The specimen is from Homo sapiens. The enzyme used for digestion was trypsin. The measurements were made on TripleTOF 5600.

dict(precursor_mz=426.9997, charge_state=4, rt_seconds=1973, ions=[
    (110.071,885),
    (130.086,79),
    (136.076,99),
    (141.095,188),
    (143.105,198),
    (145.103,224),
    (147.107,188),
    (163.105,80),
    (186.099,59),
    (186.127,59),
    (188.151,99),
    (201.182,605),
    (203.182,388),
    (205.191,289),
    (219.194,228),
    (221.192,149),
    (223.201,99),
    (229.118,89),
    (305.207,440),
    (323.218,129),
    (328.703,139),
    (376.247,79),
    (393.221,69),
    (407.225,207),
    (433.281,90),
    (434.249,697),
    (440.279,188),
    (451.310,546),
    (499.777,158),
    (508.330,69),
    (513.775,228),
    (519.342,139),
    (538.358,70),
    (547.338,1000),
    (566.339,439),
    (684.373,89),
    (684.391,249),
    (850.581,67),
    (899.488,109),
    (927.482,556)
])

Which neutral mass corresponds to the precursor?
Take the m/z, subtract 1.00728, multiply what remains by 4, and you get 1703.970 Da.

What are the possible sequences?
* [+304.2054]-ELHENVLDK[+304.2054] [99%]

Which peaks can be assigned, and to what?
110.071 [imm. H]; 229.118 [internal LD]; 305.207 [intact tag]; 407.225 [b4^2+]; 434.249 [b1]; 451.310 [y1]; 513.775 [b6^2+]; 519.342 [a2]; 547.338 [b2]; 566.339 [y2]; 684.391 [b3]; 927.482 [b5]